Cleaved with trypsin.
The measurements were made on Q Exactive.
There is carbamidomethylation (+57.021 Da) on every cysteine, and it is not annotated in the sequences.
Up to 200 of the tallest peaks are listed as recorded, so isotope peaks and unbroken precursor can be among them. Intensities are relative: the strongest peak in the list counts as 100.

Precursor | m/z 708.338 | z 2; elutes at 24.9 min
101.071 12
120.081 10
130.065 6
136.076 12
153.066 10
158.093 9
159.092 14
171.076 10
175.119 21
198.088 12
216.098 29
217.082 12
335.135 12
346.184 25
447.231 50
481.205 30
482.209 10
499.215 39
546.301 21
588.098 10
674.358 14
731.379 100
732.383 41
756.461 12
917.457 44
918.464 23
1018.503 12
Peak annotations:
175.119,y1 +R
346.184,y4 +GGG
447.231,y5 +T
546.301,y6 +V
674.358,y7 +Q
731.379,y8 +G
917.457,y9 +W
1018.503,y10 +T
499.215,b5
158.093,y1-NH3
481.205,b5-H2O
198.088,internal-TN-H2O
216.098,internal-TN
101.071,immonium Q
159.092,immonium W
482.209,b5-H2O isotope
732.383,y8 isotope
918.464,y9 isotope
Ranking:
#1 [-17.0265]-QATNTWGQVTGGGR | 0.99
PTMs: cyclisation to pyroglutamate on the N-terminus
Measured neutral mass: 1414.661 Da